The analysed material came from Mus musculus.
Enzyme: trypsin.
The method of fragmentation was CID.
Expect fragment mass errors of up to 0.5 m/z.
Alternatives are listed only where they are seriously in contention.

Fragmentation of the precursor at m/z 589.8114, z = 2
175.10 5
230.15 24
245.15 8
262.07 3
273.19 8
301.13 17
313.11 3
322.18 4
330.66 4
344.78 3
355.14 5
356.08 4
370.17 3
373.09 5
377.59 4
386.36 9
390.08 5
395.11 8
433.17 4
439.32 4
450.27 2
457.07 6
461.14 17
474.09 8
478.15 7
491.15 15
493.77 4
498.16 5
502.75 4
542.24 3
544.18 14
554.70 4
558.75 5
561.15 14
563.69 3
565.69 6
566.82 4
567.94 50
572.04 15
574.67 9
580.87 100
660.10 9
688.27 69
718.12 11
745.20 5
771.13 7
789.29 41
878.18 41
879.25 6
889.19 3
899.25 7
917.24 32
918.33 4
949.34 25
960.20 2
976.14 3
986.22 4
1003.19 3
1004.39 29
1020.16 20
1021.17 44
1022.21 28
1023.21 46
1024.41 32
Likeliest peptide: [+229.1629]-AC[+57.0215]QVTQSR
ID confidence: 0.99
Formula: C44[13C]4H84N15[15N]O16S; Precursor mass error: +0.5 ppm; Share of listed intensity explained: 49%; Cleavages seen: 6 of 7; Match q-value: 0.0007; Source protein: Dr1-associated corepressor (Drap1, Q9D6N5); Stretches of unproven order: Q3-V4
Fragment ions: 175.10 y1, 262.07 y2, 273.19 a1, 301.13 b1, 373.09 y3-NH3, 390.08 y3, 433.17 a2, 461.14 b2, 474.09 y4-NH3, 491.15 y4, 561.15 a3, 572.04 b3-NH3, 580.87 parent-H2O²⁺, 688.27 b4, 789.29 b5, 878.18 y7, 879.25 y7+i, 917.24 b6, 918.33 b6+i, 1004.39 b7